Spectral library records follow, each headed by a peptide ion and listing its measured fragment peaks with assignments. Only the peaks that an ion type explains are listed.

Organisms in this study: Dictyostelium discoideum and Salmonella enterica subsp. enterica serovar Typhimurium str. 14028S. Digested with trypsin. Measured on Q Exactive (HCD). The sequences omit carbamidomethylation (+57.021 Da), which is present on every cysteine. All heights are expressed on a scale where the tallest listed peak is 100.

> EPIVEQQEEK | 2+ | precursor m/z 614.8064
• 790.355 <100.0> y6
• 889.424 <59.2> y7
• 209.092 <41.7> b2-H2O
• 147.112 <37.2> y1
• 129.102 <29.2> y1-H2O
• 1002.499 <25.2> y8
• 772.339 <24.4> y6-H2O
• 661.314 <15.6> y5
• 276.155 <10.1> y2
• 229.117 <9.8> int(VE)
• 405.194 <9.1> y3
• 130.086 <9.0> y1-NH3
• 533.256 <8.2> y4
• 387.187 <8.1> y3-H2O
• 201.124 <7.6> int(VE-CO)
• 199.108 <7.4> a2
• 322.178 <6.5> b3-H2O
• 102.055 <6.4> a1
Match probability: 99%

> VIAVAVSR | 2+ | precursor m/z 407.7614
• 602.360 <100.0> y6
• 185.164 <61.6> a2
• 143.117 <43.0> int(AV-CO)
• 213.159 <25.9> b2
• 432.255 <19.4> y4
• 531.323 <19.2> y5
• 171.112 <14.0> int(AV)
• 175.118 <12.0> y1
• 270.180 <10.2> int(VAV)
• 284.197 <7.4> b3
• 715.445 <6.8> y7
• 242.150 <5.7> int(AVA)
• 245.123 <4.2> y2-NH3
• 361.218 <3.7> y3
• 185.128 <3.6> int(IA)
• 341.217 <3.4> int(AVAV)
• 157.133 <2.7> int(IA-CO)
• 262.154 <2.7> y2
• 158.092 <2.5> y1-NH3
• 584.347 <1.5> y6-H2O
• 355.269 <1.3> a4
• 344.191 <1.3> y3-NH3
• 383.262 <1.2> b4
Match probability: 99%

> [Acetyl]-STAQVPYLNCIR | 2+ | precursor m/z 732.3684
• 935.473 <100.0> y7
• 302.133 <30.8> b3
• 284.123 <25.1> b3-H2O
• 213.086 <17.8> b2-H2O
• 1034.545 <11.3> y8
• 430.194 <9.6> b4
• 468.240 <9.3> y7²⁺
• 301.149 <8.2> int(TAQ)
• 175.119 <6.9> y1
• 200.102 <5.9> int(AQ)
• 231.097 <5.9> b2
• 136.075 <3.3> imm(Y)
• 101.071 <3.1> imm(Q)
• 529.259 <2.8> b5
• 1162.584 <2.7> y9
• 299.170 <2.5> int(AQV)
• 261.122 <2.5> int(PY)
• 412.181 <2.5> b4-H2O
• 675.352 <2.0> y5
• 838.410 <2.0> y6
• 562.269 <1.8> y4
• 545.244 <1.7> y4-NH3
• 133.043 <1.7> imm(C(cam))
Match probability: 99%

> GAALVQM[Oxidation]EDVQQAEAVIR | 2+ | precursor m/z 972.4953
• 200.102 <100.0> b3
• 313.185 <83.0> b4
• 914.505 <63.4> y8
• 1532.720 <51.1> y13
• 285.190 <48.1> a4
• 1257.624 <47.5> y11
• 786.441 <45.1> y7
• 458.307 <43.1> y4
• 1128.589 <42.7> y10
• 658.387 <42.0> y6
• 288.201 <37.5> y2
• 1013.565 <36.7> y9
• 1404.668 <35.7> y12
• 175.119 <32.9> y1
• 587.349 <32.4> y5
• 412.253 <30.9> b5
• 757.855 <30.7> y13-H2O²⁺
• 384.259 <30.3> a5
• 1515.675 <25.7> y13-NH3
• 387.268 <23.0> y3
• 228.133 <21.0> int(VQ)
• 185.128 <9.3> int(AL)
• 897.473 <6.9> y8-NH3
• 766.876 <6.8> y13²⁺
• 185.163 <5.6> int(LV-CO)
• 157.134 <5.5> int(AL-CO)
• 276.097 <5.4> int(QM[Oxidation])
• 213.160 <4.6> int(LV)
Match probability: 99%

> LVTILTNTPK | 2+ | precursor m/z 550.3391
• 185.164 <100.0> a2
• 887.516 <62.8> y8
• 673.384 <54.6> y6
• 187.143 <46.1> int(TI-CO)
• 213.159 <43.5> b2
• 129.102 <38.8> y1-H2O
• 560.302 <24.1> y5
• 215.138 <23.5> int(TI)
• 244.164 <23.2> y2
• 147.112 <20.0> y1
• 296.195 <19.7> b3-H2O
• 786.473 <15.2> y7
• 314.205 <14.9> b3
• 130.086 <12.0> y1-NH3
• 345.211 <9.7> y3
• 655.370 <9.7> y6-H2O
• 201.123 <8.4> int(VT)
• 869.498 <8.3> y8-H2O
• 197.128 <7.1> int(TI-H2O)
• 459.255 <6.2> y4
• 171.113 <6.1> int(TP-CO)
• 199.180 <5.9> int(IL-CO)
• 328.219 <3.7> int(TIL)
• 409.279 <3.6> b4-H2O
• 227.174 <3.4> int(IL)
• 173.128 <3.2> int(VT-CO)
• 183.112 <3.1> int(VT-H2O)
• 216.097 <3.0> int(TN)
• 226.154 <2.8> y2-H2O
• 484.786 <2.8> y9-H2O²⁺
• 199.107 <2.3> int(TP)
• 656.361 <2.0> y6-NH3
Match probability: 99%